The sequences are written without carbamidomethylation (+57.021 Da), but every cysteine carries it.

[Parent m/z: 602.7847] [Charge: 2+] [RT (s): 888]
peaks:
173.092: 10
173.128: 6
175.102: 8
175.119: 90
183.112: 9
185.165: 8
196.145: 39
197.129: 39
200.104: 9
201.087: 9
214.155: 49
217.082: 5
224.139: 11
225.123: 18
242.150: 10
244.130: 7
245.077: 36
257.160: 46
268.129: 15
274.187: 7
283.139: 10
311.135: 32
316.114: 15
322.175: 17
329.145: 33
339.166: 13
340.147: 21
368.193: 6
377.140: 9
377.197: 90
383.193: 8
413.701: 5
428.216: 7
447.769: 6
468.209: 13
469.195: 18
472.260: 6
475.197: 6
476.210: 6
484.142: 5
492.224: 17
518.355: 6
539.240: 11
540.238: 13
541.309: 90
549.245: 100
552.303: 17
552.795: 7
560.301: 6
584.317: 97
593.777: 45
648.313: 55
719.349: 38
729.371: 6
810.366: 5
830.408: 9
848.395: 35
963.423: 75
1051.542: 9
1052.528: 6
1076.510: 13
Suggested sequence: QLDEAVGN(+0.98)MAR
How sure: 99%
Not ruled out: n/a
Modified residues: deamidation on N8
Elemental formula: C48H81N15O19S
Calculated monoisotopic mass: 1203.5554 Da
Intensity explained: 56%
Backbone bonds with an ion: 9 of 10
Source protein: A-kinase anchor protein 4 (AKAP4, A0A8U0MUB6)
Ions assigned:
  173.092 internal EA-CO
  175.119 y1
  201.087 internal EA
  214.155 a2
  217.082 internal DE-CO
  224.139 b2-H2O
  225.123 b2-NH3
  242.150 b2
  245.077 internal DE
  316.114 internal DEA
  339.166 b3-H2O
  340.147 b3-NH3
  377.197 y3
  468.209 b4-H2O
  469.195 b4-NH3
  475.197 y4-NH3
  492.224 y4
  549.245 y5
  593.777 precursor-H2O++
  648.313 y6
  719.349 y7
  810.366 b8-H2O
  848.395 y8
  963.423 y9
  1076.510 y10

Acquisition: The biological source of the sample is Mustela nigripes. The peptides come from proteins digested with trypsin.